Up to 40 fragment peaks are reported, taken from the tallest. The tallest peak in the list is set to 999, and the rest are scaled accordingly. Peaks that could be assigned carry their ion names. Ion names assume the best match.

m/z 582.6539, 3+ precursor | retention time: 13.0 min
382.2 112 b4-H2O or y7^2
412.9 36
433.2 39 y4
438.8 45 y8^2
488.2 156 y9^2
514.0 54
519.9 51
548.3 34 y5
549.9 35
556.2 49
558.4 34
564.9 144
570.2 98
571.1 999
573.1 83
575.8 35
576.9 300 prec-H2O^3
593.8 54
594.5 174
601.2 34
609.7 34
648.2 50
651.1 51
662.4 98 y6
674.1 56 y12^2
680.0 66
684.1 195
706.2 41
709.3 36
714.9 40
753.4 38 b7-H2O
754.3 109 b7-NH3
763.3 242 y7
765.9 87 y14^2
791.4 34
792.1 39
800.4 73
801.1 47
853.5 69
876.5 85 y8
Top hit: QSLAKQDVLTNDKASK (99%)
Elemental formula: C73H128N22O27
Monoisotopic mass: 1744.9319 Da
Bonds covered: 8 of 15
Protein match: Glutamine ABC transporter, substrate binding protein (glnH1, F9UM85)
Position in protein: 28-43
Stretches of unproven order: Q1-S2, L3-A4, K5-D7, K13-K16

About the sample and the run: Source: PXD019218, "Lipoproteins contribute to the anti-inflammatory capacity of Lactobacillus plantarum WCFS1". The sample is from Lactiplantibacillus plantarum WCFS1. Recorded for this sample: strain: WCFS1; material: culture supernatant proteins; medium: chemically defined medium; extract: TCA precipitation, SDS-PAGE gel slices; genotype: lgt deletion mutant; fraction: gel slice 5. The protein sample was treated with trypsin for digestion. MS2 spectra: CID, acquired on LTQ Orbitrap. Fragment masses are of low resolution, good to about 0.5 m/z.